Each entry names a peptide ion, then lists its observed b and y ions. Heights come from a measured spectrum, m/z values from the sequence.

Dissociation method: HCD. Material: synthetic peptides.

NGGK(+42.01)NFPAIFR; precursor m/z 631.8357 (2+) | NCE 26
{172.072, 70} (b2)
{175.119, 80} (y1)
{229.093, 50} (b3)
{322.187, 310} (y2)
{399.199, 180} (b4)
{435.271, 60} (y3)
{506.309, 80} (y4)
{513.242, 60} (b5)
{517.793, 80} (y8 2+)
{574.814, 70} (y10 2+)
{603.361, 999} (y5)
{660.310, 120} (b6)
{750.430, 350} (y6)
{864.473, 669} (y7)
{941.484, 40} (b9)
{1034.578, 80} (y8)
{1091.600, 60} (y9)
{1148.621, 10} (y10)

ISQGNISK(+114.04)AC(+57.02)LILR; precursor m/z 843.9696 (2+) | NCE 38
{175.119, 290} (y1)
{201.123, 60} (b2)
{288.203, 170} (y2)
{329.182, 20} (b3)
{386.203, 30} (b4)
{401.287, 120} (y3)
{494.292, 20} (y7 2+)
{500.246, 90} (b5)
{514.371, 90} (y4)
{537.808, 30} (y8 2+)
{587.288, 30} (b10 2+)
{613.330, 30} (b6)
{674.402, 240} (y5)
{745.439, 569} (y6)
{787.428, 50} (y13 2+)
{987.577, 270} (y7)
{1074.609, 999} (y8)
{1187.693, 260} (y9)
{1301.736, 150} (y10)
{1358.757, 300} (y11)
{1486.816, 30} (y12)
{1573.848, 20} (y13)

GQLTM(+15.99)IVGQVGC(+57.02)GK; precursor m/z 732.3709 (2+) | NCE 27
{147.113, 40} (y1)
{186.087, 529} (b2)
{204.134, 120} (y2)
{299.171, 190} (b3)
{364.165, 80} (y3)
{400.219, 130} (b4)
{421.186, 430} (y4)
{520.255, 240} (y5)
{532.765, 50} (y10 2+)
{547.254, 90} (b5)
{583.289, 150} (y11 2+)
{639.831, 110} (y12 2+)
{648.313, 80} (y6)
{660.339, 110} (b6)
{705.335, 999} (y7)
{759.407, 110} (b7)
{804.403, 839} (y8)
{816.428, 10} (b8)
{917.487, 490} (y9)
{944.487, 40} (b9)
{1043.555, 60} (b10)
{1064.523, 390} (y10)
{1165.570, 460} (y11)
{1260.608, 20} (b12)
{1278.654, 150} (y12)

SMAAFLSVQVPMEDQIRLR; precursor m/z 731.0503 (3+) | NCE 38
{175.119, 360} (y1)
{219.080, 999} (b2)
{288.203, 100} (y2)
{290.117, 909} (b3)
{343.227, 180} (y5 2+)
{361.154, 200} (b4)
{400.741, 60} (y6 2+)
{444.304, 20} (y3)
{508.222, 40} (b5)
{557.388, 20} (y4)
{579.308, 659} (y9 2+)
{628.843, 160} (y10 2+)
{685.447, 410} (y5)
{692.872, 150} (y11 2+)
{742.406, 160} (y12 2+)
{785.922, 509} (y13 2+)
{800.474, 100} (y6)
{842.464, 340} (y14 2+)
{915.998, 190} (y15 2+)
{951.517, 120} (y16 2+)
{987.035, 150} (y17 2+)
{1157.609, 450} (y9)
{1256.678, 50} (y10)
{1384.737, 50} (y11)

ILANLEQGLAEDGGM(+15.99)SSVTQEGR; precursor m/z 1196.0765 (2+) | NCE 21
{175.119, 130} (y1)
{227.175, 40} (b2)
{232.140, 470} (y2)
{361.183, 509} (y3)
{412.255, 210} (b4)
{489.242, 410} (y4)
{525.340, 240} (b5)
{590.289, 999} (y5)
{654.382, 360} (b6)
{689.358, 200} (y6)
{776.390, 200} (y7)
{782.441, 410} (b7)
{839.462, 200} (b8)
{863.422, 310} (y8)
{869.389, 40} (y17 2+)
{933.910, 80} (y18 2+)
{952.546, 589} (b9)
{990.452, 80} (y19 2+)
{1010.457, 100} (y9)
{1023.583, 440} (b10)
{1047.474, 320} (y20 2+)
{1067.479, 140} (y10)
{1082.992, 500} (y21 2+)
{1124.500, 619} (y11)
{1139.534, 60} (y22 2+)
{1152.626, 360} (b11)
{1239.527, 649} (y12)
{1267.653, 340} (b12)
{1324.674, 60} (b13)
{1368.570, 589} (y13)
{1381.696, 30} (b14)
{1439.607, 859} (y14)
{1528.731, 100} (b15)
{1552.691, 140} (y15)
{1609.712, 519} (y16)
{1615.763, 70} (b16)
{1702.795, 60} (b17)
{1737.771, 320} (y17)
{1801.864, 200} (b18)
{1866.813, 160} (y18)
{1902.911, 60} (b19)
{1979.897, 20} (y19)

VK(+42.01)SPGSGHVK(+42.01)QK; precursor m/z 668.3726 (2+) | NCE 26
{147.113, 20} (y1)
{270.181, 709} (b2)
{275.171, 40} (y2)
{357.213, 629} (b3)
{441.743, 20} (y8 2+)
{445.277, 110} (y3)
{490.270, 260} (y9 2+)
{533.786, 529} (y10 2+)
{544.345, 30} (y4)
{595.320, 50} (b11 2+)
{618.838, 220} (y11 2+)
{681.404, 30} (y5)
{738.426, 60} (y6)
{792.400, 40} (b8)
{825.458, 50} (y7)
{882.479, 90} (y8)
{891.468, 50} (b9)
{979.532, 909} (y9)
{1061.574, 60} (b10)
{1066.564, 999} (y10)
{1189.632, 30} (b11)

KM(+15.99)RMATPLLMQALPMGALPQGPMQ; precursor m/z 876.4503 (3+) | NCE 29
{147.076, 541} (y1)
{278.117, 83} (y2)
{375.170, 333} (y3)
{432.191, 406} (y4)
{473.254, 52} (b8 2+)
{529.796, 125} (b9 2+)
{560.250, 42} (y5)
{595.316, 83} (b10 2+)
{657.302, 999} (y6)
{659.346, 219} (b11 2+)
{694.864, 406} (b12 2+)
{735.364, 62} (b6)
{751.406, 500} (b13 2+)
{770.387, 104} (y7)
{799.933, 73} (b14 2+)
{865.453, 83} (b15 2+)
{893.964, 104} (b16 2+)
{929.482, 385} (b17 2+)
{986.024, 572} (b18 2+)
{1058.585, 62} (b9)
{1098.580, 146} (b20 2+)
{1126.538, 333} (y11)
{1127.091, 187} (b21 2+)
{1501.805, 198} (b13)

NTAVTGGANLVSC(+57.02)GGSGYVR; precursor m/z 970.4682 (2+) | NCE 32
{175.119, 150} (y1)
{216.098, 979} (b2)
{274.187, 30} (y2)
{287.135, 589} (b3)
{386.203, 160} (b4)
{487.251, 30} (b5)
{494.272, 30} (y4)
{581.304, 30} (y5)
{638.326, 30} (y6)
{695.347, 210} (y7)
{855.378, 220} (y8)
{899.458, 60} (b10)
{942.410, 999} (y9)
{1041.478, 509} (y10)
{1154.562, 250} (y11)
{1268.605, 350} (y12)
{1339.642, 180} (y13)
{1396.664, 290} (y14)
{1453.685, 639} (y15)
{1554.733, 989} (y16)
{1653.801, 210} (y17)
{1724.839, 70} (y18)

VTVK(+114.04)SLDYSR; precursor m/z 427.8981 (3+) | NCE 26
{175.119, 40} (y1)
{201.123, 400} (b2)
{213.111, 30} (y3 2+)
{262.151, 150} (y2)
{270.624, 20} (y4 2+)
{271.668, 40} (b4 2+)
{315.184, 10} (b5 2+)
{327.166, 20} (y5 2+)
{370.682, 10} (y6 2+)
{425.214, 470} (y3)
{429.240, 40} (b7 2+)
{491.751, 509} (y7 2+)
{540.241, 999} (y4)
{541.285, 629} (y8 2+)
{542.330, 40} (b4)
{591.809, 360} (y9 2+)
{629.362, 50} (b5)
{653.325, 200} (y5)
{740.357, 599} (y6)
{857.473, 20} (b7)
{982.495, 160} (y7)

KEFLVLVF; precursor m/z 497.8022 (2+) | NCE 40
{166.086, 999} (y1)
{258.145, 150} (b2)
{265.155, 190} (y2)
{405.213, 100} (b3)
{518.297, 240} (b4)
{617.366, 519} (b5)
{730.450, 290} (b6)
{829.518, 20} (b7)

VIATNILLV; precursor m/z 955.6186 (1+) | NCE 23
{385.245, 20} (b4)
{457.338, 20} (y4)
{499.287, 240} (b5)
{571.381, 30} (y5)
{612.372, 839} (b6)
{672.429, 50} (y6)
{725.456, 999} (b7)
{743.466, 30} (y7)
{838.540, 739} (b8)

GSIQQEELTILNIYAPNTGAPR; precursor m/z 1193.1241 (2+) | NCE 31
{175.119, 20} (y1)
{258.145, 40} (b3)
{272.172, 150} (y2)
{343.209, 20} (y3)
{386.203, 20} (b4)
{400.230, 70} (y4)
{501.278, 20} (y5)
{514.262, 40} (b5)
{615.321, 40} (y6)
{643.305, 60} (b6)
{712.374, 999} (y7)
{772.347, 50} (b7)
{783.411, 549} (y8)
{885.431, 80} (b8)
{946.474, 689} (y9)
{986.479, 70} (b9)
{1059.558, 260} (y10)
{1064.555, 20} (y19 2+)
{1099.563, 50} (b10)
{1173.601, 569} (y11)
{1212.647, 10} (b11)
{1286.685, 779} (y12)
{1399.769, 300} (y13)
{1500.817, 340} (y14)
{1613.901, 160} (y15)
{1742.944, 100} (y16)
{1871.986, 40} (y17)

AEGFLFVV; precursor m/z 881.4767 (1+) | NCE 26
{201.087, 50} (b2)
{217.155, 110} (y2)
{258.108, 140} (b3)
{364.223, 110} (y3)
{405.177, 370} (b4)
{477.307, 60} (y4)
{518.261, 539} (b5)
{665.329, 999} (b6)
{764.398, 649} (b7)